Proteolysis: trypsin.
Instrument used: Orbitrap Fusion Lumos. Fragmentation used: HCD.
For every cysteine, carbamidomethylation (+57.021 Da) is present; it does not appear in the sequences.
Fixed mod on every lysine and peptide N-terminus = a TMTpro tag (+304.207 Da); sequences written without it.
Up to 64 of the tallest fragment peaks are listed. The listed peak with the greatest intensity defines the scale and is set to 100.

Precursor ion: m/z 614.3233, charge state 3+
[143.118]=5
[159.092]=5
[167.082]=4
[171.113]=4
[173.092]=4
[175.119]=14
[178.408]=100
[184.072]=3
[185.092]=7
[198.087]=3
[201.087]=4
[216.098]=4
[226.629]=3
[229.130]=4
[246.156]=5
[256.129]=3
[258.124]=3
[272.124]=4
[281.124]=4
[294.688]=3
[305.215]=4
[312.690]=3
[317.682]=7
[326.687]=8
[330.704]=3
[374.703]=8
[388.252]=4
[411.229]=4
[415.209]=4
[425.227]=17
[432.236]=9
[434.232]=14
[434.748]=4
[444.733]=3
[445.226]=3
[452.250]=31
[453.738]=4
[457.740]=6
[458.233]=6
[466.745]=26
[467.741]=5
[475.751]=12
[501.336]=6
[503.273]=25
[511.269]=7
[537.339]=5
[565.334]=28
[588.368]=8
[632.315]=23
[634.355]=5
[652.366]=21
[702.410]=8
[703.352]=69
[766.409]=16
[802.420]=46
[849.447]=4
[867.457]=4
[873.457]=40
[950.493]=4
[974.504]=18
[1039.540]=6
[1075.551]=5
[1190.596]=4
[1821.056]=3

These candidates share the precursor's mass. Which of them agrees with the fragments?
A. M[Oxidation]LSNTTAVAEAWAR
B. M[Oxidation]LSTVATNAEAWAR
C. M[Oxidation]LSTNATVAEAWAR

A

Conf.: 99%
Annotated peaks: internal AV-CO (143.12), imm. W (159.09), internal AV (171.11), internal TA (173.09), y1 (175.12), internal NT-H2O (198.09), internal AE (201.09), internal NT (216.10), y2-NH3 (229.13), y2 (246.16), internal AW (258.12), internal AEA (272.12), whole tag (305.22), y3-NH3 (415.21), y3 (432.24), b1 (452.25), b2-CH4SO (501.34), y4 (503.27), a2 (537.34), b2 (565.33), b3-CH4SO (588.37), y5 (632.32), b3-H2O (634.36), b3 (652.37), b4-CH4SO (702.41), y6 (703.35), b4 (766.41), y7 (802.42), b5-H2O (849.45), b5 (867.46), y8 (873.46), b6-H2O (950.49), y9 (974.50), b7 (1039.54), y10 (1075.55)